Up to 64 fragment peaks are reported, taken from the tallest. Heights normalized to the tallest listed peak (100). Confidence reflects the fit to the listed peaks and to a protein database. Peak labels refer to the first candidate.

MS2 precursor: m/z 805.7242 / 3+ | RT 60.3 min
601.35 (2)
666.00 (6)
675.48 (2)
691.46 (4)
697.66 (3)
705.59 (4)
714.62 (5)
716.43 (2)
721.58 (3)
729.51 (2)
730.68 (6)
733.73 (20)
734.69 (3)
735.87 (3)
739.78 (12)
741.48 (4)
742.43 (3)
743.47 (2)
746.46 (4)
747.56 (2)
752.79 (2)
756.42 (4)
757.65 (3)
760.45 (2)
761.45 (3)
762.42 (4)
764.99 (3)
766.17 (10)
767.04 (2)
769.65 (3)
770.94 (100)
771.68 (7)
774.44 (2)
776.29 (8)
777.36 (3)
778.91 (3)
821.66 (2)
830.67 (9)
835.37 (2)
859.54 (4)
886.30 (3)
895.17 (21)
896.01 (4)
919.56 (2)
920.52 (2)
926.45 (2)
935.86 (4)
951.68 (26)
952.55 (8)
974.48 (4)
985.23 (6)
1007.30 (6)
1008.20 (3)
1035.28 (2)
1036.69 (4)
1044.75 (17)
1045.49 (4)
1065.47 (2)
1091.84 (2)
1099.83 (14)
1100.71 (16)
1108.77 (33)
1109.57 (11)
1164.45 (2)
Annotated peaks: 739.78 -> y19+++ | 746.46 -> y7+ | 747.56 -> y7+ isotope | 756.42 -> b6+ | 766.17 -> y14++ | 830.67 -> y15++ | 859.54 -> y8+ | 895.17 -> y16++ | 951.68 -> y17++ | 974.48 -> y9+ | 1044.75 -> y18++ | 1045.49 -> y10+ | 1108.77 -> y19++
Candidate peptides:
- AQQE(cam)LEEAEERADLAEQAISK | more likely than not, 70%
- (cam)-AQQELEEAEERADLAEQAISK | less likely, 15%

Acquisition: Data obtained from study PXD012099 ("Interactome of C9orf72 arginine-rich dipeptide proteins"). This sample is of Drosophila melanogaster origin. Conditions of this sample: material: brain (adult neurons); genotype: elavGS-driven polyPR (90-100 repeats) with GSTAP tag; treatment: bait: polyPR; extract: tandem affinity purification (GSTAP). The digestion used trypsin. Fragmentation was carried out by CID, with LTQ Orbitrap Velos as the instrument. Low-resolution MS/MS; allow 0.5 m/z on fragment masses.